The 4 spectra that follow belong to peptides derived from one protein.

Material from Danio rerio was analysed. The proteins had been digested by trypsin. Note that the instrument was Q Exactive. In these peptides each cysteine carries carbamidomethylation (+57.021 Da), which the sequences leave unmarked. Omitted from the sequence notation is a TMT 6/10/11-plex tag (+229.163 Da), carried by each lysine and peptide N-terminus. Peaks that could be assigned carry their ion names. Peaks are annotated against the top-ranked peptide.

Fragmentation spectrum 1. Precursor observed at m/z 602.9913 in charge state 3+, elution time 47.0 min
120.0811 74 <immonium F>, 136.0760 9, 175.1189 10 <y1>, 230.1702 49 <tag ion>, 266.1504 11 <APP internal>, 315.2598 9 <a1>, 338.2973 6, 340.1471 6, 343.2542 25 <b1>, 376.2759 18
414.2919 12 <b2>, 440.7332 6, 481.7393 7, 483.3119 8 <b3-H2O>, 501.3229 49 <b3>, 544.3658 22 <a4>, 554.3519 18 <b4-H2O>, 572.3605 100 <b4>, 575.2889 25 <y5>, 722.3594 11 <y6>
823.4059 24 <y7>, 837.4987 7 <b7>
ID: IASAPPAFTFGQTNR (0.99)

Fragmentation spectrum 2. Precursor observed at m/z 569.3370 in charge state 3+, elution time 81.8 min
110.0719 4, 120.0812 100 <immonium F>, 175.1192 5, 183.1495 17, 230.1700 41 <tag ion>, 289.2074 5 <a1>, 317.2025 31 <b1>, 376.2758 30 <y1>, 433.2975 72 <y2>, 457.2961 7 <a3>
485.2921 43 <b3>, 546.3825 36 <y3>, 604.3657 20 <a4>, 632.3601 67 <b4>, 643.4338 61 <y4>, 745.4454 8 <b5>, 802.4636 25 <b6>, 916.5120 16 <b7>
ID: SPAFLGNFPLGK (0.99)

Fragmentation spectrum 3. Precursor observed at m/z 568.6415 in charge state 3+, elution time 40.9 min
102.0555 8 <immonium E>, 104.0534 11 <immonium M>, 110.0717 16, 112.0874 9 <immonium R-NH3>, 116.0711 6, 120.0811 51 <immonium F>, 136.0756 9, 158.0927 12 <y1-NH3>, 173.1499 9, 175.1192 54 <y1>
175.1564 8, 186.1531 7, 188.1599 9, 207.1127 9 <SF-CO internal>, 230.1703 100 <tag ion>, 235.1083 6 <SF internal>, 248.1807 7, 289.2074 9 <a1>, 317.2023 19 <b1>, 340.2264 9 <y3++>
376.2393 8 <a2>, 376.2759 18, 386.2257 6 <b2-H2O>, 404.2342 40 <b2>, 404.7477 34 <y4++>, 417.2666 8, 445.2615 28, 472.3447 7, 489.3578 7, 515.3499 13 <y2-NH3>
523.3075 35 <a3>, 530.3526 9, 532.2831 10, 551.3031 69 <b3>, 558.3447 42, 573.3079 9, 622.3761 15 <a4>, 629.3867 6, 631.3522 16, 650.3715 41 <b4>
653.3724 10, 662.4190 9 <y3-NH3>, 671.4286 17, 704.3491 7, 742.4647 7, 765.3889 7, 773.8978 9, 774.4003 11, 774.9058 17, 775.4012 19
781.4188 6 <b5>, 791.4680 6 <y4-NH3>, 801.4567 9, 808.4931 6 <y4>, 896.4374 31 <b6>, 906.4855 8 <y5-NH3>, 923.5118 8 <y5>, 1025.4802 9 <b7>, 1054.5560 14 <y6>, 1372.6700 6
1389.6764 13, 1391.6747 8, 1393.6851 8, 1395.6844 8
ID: SSFVMDEFKR (0.99)

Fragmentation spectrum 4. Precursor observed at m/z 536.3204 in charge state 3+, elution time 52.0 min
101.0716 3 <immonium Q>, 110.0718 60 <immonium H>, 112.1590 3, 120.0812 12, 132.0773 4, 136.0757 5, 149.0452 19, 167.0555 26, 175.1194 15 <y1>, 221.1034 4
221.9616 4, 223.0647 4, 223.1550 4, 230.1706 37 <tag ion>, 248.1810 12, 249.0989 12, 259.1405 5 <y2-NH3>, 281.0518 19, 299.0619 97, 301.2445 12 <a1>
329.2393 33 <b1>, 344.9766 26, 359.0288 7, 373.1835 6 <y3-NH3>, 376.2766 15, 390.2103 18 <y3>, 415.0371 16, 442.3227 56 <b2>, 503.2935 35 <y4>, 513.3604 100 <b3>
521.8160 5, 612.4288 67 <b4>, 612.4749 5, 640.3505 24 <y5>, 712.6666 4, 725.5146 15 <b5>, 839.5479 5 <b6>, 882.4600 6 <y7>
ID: VLAVLNQHLNTR (0.99)

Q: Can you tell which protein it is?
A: Elongation factor 1-gamma (eef1g, Q6PE25).

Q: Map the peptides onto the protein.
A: IASAPPAFTFGQTNR (31-45), SPAFLGNFPLGK (46-57), VLAVLNQHLNTR (138-149), SSFVMDEFKR (291-300).

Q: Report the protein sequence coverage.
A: 49 out of 442 residues (11%).